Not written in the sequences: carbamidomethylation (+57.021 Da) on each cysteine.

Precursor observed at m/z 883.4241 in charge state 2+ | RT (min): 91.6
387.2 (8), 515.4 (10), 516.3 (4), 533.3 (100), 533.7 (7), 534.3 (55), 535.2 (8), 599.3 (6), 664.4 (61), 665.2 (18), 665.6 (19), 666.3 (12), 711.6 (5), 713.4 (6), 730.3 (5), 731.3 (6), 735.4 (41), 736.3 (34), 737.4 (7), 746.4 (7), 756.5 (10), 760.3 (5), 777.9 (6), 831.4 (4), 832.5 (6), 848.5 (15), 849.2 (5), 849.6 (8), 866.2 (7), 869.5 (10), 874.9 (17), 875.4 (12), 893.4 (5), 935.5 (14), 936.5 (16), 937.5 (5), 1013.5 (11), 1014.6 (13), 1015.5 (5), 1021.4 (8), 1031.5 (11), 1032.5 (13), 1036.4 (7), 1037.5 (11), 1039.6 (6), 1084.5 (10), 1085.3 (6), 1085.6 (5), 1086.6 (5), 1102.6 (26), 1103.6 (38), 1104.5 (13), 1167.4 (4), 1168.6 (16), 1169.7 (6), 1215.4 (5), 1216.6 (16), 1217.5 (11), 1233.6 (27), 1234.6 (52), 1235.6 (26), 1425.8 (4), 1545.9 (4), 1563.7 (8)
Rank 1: LVEQEMTSLAMPTMGK
Assignment confidence: probable
Modifications: none; Formula: C74H128N18O25S3; Error: -7.0 ppm; Explained intensity: 43%; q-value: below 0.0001; Source protein: methylmalonate-semialdehyde dehydrogenase (CoA acylating) (AB1Y20_006034, A0AB34J4L3); Protein's organism: Prymnesium parvum; Observed mass: 1764.834 Da
Peak assignments: 515.4 y5-H2O | 533.3 y5 | 599.3 b5 | 664.4 y6 | 665.2 y6 isotope | 713.4 b6-NH3 | 730.3 b6 | 735.4 y7 | 848.5 y8 | 935.5 y9 | 1013.5 b9-H2O | 1031.5 b9 | 1084.5 b10-H2O | 1102.6 b10 | 1167.4 y11 | 1216.6 b11-NH3 | 1217.5 b11-NH3 isotope | 1233.6 b11 | 1545.9 b14-NH3

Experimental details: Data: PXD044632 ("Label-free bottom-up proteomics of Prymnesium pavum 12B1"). The sample analysed here came from Prymnesium parvum. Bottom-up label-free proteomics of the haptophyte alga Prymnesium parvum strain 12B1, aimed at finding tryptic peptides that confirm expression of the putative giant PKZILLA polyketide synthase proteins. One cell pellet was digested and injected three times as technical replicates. Sample details: strain: 12B1; material: lyophilized cell pellet; extract: tryptic peptides (urea/SDS lysate). Proteins were cut into peptides with trypsin. Instrument: Orbitrap Fusion, CID. MS2 resolution: low (0.5 m/z tolerance).